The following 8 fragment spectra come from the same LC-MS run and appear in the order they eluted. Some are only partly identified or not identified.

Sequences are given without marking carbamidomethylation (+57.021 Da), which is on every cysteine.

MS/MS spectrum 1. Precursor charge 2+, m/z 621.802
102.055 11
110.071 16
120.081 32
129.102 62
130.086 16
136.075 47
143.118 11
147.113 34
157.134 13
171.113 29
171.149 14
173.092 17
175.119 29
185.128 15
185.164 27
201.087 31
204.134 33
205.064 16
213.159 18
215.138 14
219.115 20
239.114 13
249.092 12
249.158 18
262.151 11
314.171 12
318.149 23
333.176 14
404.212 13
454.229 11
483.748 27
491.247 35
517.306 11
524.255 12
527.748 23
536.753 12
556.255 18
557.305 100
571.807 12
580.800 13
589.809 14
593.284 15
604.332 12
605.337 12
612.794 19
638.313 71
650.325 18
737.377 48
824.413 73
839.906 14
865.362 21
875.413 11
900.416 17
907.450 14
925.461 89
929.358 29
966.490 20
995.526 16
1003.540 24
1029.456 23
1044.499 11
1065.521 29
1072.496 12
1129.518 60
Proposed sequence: IGM(ox)TSVFSAEGK
Probability: 0.99
Explained peaks: [(147.113, "y1"), (204.134, "y2"), (333.176, "y3"), (404.212, "y4"), (491.247, "y5"), (638.313, "y6"), (737.377, "y7"), (824.413, "y8"), (925.461, "y9"), (1072.496, "y10"), (536.753, "y10²⁺"), (1129.518, "y11"), (171.113, "b2"), (318.149, "b3"), (129.102, "y1-H2O"), (130.086, "y1-NH3"), (907.450, "y9-H2O"), (454.229, "y9-H2O²⁺"), (527.748, "y10-H2O²⁺"), (1065.521, "y11-CH4SO"), (556.255, "y11-H2O²⁺"), (143.118, "a2"), (589.809, "parent-CH4SO²⁺"), (612.794, "parent-H2O²⁺"), (173.092, "int. AE-CO"), (201.087, "int. AE"), (205.064, "int. GM(ox)"), (249.092, "int. M(ox)T"), (102.055, "imm(E)"), (120.081, "imm(F)")]

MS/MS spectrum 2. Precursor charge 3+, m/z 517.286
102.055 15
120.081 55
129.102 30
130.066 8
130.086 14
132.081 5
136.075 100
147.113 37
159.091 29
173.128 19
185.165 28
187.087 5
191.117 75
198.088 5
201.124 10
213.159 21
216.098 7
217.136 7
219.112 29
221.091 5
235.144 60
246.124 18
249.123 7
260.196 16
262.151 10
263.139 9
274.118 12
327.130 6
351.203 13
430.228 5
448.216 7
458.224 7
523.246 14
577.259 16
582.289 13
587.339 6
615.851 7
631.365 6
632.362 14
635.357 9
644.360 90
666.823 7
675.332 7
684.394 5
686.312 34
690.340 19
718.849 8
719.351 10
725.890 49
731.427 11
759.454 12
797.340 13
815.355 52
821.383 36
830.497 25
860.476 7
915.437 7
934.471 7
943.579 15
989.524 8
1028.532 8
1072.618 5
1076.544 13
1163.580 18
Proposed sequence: VYGGTELAKEEILK
Probability: 0.99
Explained peaks: [(147.113, "y1"), (260.196, "y2"), (631.365, "y5"), (759.454, "y6"), (830.497, "y7"), (943.579, "y8"), (1072.618, "y9"), (587.339, "y10²⁺"), (615.851, "y11²⁺"), (644.360, "y12²⁺"), (725.890, "y13²⁺"), (263.139, "b2"), (129.102, "y1-H2O"), (130.086, "y1-NH3"), (635.357, "y12-H2O²⁺"), (235.144, "a2"), (198.088, "int. GGT-H2O"), (216.098, "int. GGT"), (458.224, "int. AKEE"), (102.055, "imm(E)"), (136.075, "imm(Y)")]
Looks chimeric with: VLMLEADSR, charge 2, m/z 517.27; its peaks: b2 213.159, y2 262.151, y4 448.216, y5 577.259, y6 690.340, y7 821.383, y8 934.471

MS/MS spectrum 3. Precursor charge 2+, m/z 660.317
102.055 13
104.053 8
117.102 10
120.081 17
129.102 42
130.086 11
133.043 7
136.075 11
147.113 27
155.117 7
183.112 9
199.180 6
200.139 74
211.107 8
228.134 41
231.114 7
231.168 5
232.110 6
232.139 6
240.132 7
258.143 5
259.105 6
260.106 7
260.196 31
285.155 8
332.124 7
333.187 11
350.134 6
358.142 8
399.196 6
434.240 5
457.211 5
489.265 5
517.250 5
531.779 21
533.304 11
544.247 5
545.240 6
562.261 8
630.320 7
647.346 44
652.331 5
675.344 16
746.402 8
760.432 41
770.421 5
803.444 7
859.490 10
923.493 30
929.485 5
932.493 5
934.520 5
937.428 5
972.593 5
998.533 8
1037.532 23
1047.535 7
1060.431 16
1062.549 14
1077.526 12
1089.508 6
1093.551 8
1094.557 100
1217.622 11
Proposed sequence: (pyro)-QFEEKWNDLK
Probability: 0.99
Explained peaks: [(147.113, "y1"), (260.196, "y2"), (489.265, "y4"), (675.344, "y5"), (803.444, "y6"), (932.493, "y7"), (259.105, "b2"), (1060.431, "b8"), (129.102, "y1-H2O"), (130.086, "y1-NH3"), (231.114, "a2"), (102.055, "imm(E)"), (120.081, "imm(F)")]

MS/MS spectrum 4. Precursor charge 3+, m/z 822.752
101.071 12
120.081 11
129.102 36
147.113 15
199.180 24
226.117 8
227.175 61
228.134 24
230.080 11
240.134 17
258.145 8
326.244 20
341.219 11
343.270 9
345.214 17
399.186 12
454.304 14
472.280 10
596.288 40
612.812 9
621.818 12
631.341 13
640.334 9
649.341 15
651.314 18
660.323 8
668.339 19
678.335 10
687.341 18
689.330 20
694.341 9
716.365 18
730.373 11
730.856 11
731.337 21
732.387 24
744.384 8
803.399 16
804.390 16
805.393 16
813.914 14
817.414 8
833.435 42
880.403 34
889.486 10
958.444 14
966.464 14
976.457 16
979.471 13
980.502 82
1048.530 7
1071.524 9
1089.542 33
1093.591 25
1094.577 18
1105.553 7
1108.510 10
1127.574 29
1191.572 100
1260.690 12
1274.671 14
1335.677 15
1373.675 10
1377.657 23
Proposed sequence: EKIDKLNQADSMIFTTENQLK
Probability: 0.90
Explained peaks: [(147.113, "y1"), (631.341, "y5"), (732.387, "y6"), (833.435, "y7"), (980.502, "y8"), (1093.591, "y9"), (612.812, "y10²⁺"), (1048.530, "y18²⁺"), (258.145, "b2"), (621.818, "b11²⁺"), (1373.675, "b12"), (687.341, "b12²⁺"), (817.414, "b14²⁺"), (129.102, "y1-H2O"), (804.390, "y14-H2O²⁺"), (240.134, "b2-H2O"), (678.335, "b12-H2O²⁺"), (101.071, "imm(Q)"), (120.081, "imm(F)")]
Looks chimeric with: KDGTEVSSATLPTAEVGESFDPTK, charge 3, m/z 822.74; its peaks: y3 345.214, y6 694.341, y8 880.403, b10 976.457, y9 979.471, b11 1089.542, y10 1108.510, y13 1377.657

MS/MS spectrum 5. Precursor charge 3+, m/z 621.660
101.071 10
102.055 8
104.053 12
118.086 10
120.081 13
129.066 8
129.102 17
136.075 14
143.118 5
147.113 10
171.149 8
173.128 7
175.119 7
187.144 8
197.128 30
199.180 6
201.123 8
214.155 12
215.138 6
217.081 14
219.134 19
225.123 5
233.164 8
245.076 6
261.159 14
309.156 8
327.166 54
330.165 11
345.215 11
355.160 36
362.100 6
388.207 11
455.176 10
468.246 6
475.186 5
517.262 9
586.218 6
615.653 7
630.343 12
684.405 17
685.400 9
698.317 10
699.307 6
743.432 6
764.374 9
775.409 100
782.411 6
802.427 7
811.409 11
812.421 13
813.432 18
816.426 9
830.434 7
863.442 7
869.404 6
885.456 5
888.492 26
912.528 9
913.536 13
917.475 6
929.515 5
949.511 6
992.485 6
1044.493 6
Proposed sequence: YFRPAEVEQLLGDPTK
Probability: 0.90
Explained peaks: [(147.113, "y1"), (345.215, "y3"), (517.262, "y5"), (630.343, "y6"), (743.432, "y7"), (764.374, "b6"), (863.442, "b7"), (992.485, "b8"), (129.102, "y1-H2O"), (615.653, "parent-H2O³⁺"), (101.071, "imm(Q)"), (102.055, "imm(E)"), (120.081, "imm(F)"), (136.075, "imm(Y)")]

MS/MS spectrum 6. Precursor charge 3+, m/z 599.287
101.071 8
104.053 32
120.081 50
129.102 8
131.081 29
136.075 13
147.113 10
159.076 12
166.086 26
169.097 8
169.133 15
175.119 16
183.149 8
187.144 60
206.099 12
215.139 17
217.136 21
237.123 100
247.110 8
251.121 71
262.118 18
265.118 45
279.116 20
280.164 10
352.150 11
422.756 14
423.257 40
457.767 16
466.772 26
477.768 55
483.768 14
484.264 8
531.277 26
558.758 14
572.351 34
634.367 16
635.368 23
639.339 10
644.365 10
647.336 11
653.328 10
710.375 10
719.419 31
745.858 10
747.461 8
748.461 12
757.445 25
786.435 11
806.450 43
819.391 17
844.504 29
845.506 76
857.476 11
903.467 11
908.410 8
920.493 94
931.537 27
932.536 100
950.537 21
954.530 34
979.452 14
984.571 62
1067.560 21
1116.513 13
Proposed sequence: SAFNFIHACTPIMMR
Probability: 0.90
Explained peaks: [(175.119, "y1"), (647.336, "y5"), (908.410, "y7"), (979.452, "y8"), (1116.513, "y9"), (558.758, "y9²⁺"), (819.391, "y13²⁺"), (159.076, "b2"), (745.858, "b13²⁺"), (131.081, "a2"), (104.053, "imm(M)"), (120.081, "imm(F)")]
Looks chimeric with: MFNSFGNILR, charge 2, m/z 599.80; its peaks: b2 279.116, y5 572.351, y6 719.419, y7 806.450, y8 920.493, y9 1067.560

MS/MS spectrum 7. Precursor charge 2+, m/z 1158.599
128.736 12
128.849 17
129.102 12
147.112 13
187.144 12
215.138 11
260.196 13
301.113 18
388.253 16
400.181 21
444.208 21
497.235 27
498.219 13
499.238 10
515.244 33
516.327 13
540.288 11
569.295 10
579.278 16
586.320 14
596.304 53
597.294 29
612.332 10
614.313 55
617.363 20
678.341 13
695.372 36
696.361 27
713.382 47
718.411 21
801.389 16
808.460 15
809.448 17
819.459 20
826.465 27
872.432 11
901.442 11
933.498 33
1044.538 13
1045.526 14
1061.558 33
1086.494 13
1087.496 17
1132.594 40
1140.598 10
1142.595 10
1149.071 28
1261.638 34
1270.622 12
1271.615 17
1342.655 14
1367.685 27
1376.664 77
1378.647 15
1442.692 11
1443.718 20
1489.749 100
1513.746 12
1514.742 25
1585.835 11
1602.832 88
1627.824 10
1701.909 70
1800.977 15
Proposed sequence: FGGAEVFIKPASHGTGVVAGGAMR
Probability: 0.60
Explained peaks: [(1270.622, "y14"), (1367.685, "y15"), (901.442, "y10-NH3"), (933.498, "b20-NH3²⁺"), (1271.615, "y14 isotope")]

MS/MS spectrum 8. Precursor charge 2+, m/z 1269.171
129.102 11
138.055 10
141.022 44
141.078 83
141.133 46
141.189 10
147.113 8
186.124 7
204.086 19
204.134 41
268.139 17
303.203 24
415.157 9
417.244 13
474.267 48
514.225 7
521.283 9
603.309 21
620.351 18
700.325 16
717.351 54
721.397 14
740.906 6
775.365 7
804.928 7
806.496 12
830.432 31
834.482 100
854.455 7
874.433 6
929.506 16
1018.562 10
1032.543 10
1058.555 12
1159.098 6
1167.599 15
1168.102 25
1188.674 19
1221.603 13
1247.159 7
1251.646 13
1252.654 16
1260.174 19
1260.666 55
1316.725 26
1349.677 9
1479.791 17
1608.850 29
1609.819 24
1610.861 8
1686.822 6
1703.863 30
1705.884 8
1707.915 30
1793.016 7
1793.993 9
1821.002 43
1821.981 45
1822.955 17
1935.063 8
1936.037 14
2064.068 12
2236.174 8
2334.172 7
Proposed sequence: (pyro)-QRPGVVTLPSGLQYEVINEGNVGK
Probability: 0.99
Explained peaks: [(147.113, "y1"), (204.134, "y2"), (303.203, "y3"), (417.244, "y4"), (474.267, "y5"), (603.309, "y6"), (717.351, "y7"), (830.432, "y8"), (929.506, "y9"), (1058.555, "y10"), (1221.603, "y11"), (1349.677, "y12"), (1703.863, "y16"), (268.139, "b2"), (521.283, "b5"), (620.351, "b6"), (721.397, "b7"), (834.482, "b8"), (1018.562, "b10"), (1188.674, "b12"), (1316.725, "b13"), (1479.791, "b14"), (1608.850, "b15"), (804.928, "b15²⁺"), (1707.915, "b16"), (854.455, "b16²⁺"), (1821.002, "b17"), (1935.063, "b18"), (2064.068, "b19"), (1032.543, "b19²⁺"), (2334.172, "b22"), (1167.599, "b22²⁺"), (129.102, "y1-H2O"), (186.124, "y2-H2O"), (700.325, "y7-NH3"), (1686.822, "y16-NH3"), (1159.098, "b22-NH3²⁺"), (1260.174, "parent-H2O²⁺"), (1260.666, "parent-NH3²⁺"), (415.157, "int. NEGN"), (1168.102, "b22²⁺ isotope")]

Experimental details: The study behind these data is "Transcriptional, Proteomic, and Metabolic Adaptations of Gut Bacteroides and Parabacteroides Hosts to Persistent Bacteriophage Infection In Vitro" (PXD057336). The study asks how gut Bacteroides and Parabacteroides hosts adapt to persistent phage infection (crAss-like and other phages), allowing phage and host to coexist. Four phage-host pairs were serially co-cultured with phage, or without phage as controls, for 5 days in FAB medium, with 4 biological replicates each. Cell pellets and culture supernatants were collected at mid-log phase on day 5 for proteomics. The enzyme used for digestion was trypsin. Which instrument and fragmentation? Orbitrap Exploris 480 and HCD.